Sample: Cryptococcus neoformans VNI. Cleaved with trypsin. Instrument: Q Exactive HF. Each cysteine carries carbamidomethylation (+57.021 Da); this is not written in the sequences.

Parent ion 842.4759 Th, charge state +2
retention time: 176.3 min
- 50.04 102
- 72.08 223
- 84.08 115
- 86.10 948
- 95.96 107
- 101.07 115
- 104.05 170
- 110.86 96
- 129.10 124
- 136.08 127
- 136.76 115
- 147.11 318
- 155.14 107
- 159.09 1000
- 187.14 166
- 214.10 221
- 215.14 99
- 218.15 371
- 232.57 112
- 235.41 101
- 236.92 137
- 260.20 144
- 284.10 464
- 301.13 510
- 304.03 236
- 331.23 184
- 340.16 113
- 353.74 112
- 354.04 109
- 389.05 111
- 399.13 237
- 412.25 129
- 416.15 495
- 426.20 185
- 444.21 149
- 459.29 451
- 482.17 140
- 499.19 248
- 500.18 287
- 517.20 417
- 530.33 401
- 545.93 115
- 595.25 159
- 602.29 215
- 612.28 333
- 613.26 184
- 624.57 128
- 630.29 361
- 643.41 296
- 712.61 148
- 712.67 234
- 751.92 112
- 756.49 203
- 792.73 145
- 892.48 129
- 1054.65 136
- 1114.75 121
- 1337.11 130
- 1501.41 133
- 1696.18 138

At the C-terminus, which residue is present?
The residue is lysine (K).

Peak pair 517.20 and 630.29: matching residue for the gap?
Gap 113.09: leucine or isoleucine (L/I), residue mass 113.08.

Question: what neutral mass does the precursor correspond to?
1682.937 Da, i.e. (m/z − 1.00728) × 2.

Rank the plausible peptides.
WNDTIINALLAGALAK
Match probability: 99%
Alternative assignments: -

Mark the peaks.
147.11 -> y1+ +K; 218.15 -> y2+ +A; 331.23 -> y3+ +L; 459.29 -> y5+ +GA; 530.33 -> y6+ +A; 643.41 -> y7+ +L; 756.49 -> y8+ +L; 1054.65 -> y11+ +INA; 301.13 -> b2+ +WN; 416.15 -> b3+ +D; 517.20 -> b4+ +T; 630.29 -> b5+ +I; 129.10 -> y1-H2O+; 284.10 -> b2-NH3+; 399.13 -> b3-NH3+; 499.19 -> b4-H2O+; 500.18 -> b4-NH3+; 612.28 -> b5-H2O+; 613.26 -> b5-NH3+; 602.29 -> a5+; 187.14 -> TI-CO internal; 215.14 -> TI internal; 412.25 -> IINA internal; 444.21 -> NDTI internal; 84.08 -> Imm-K-NH3; 86.10 -> Imm-L/I; 159.09 -> Imm-W